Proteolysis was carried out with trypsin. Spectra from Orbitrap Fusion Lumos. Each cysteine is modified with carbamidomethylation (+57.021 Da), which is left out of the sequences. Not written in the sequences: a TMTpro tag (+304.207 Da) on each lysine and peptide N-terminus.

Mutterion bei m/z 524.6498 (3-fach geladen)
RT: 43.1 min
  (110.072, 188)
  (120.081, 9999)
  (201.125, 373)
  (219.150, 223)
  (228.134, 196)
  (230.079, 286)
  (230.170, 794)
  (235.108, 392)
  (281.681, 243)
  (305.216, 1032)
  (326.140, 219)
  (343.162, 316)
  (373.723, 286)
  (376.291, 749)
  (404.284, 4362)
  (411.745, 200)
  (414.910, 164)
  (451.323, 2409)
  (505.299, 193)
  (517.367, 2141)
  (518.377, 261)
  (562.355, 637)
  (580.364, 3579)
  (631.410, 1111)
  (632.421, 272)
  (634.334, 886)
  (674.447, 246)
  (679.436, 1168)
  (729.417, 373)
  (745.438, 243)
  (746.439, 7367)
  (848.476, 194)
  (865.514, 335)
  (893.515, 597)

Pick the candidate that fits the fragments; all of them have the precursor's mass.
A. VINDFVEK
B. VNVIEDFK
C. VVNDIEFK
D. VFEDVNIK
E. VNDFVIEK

A
Matches among the b and y ions: 8 for A, 2 for B, 2 for C, 2 for D and 3 for E.

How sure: very strong, 99%
What each peak is: imm. F = 120.081; b4 = 746.439; b1 = 404.284; y2 = 580.364; y1 = 451.323; b2 = 517.367; y3 = 679.436; b3 = 631.410; tag ion = 305.216; a1 = 376.291; y2-H2O = 562.355; b5 = 893.515; b4-NH3 = 729.417; a5 = 865.514; IND internal = 343.162; ND internal = 230.079; y2-H2O(2+) = 281.681; IN internal = 228.134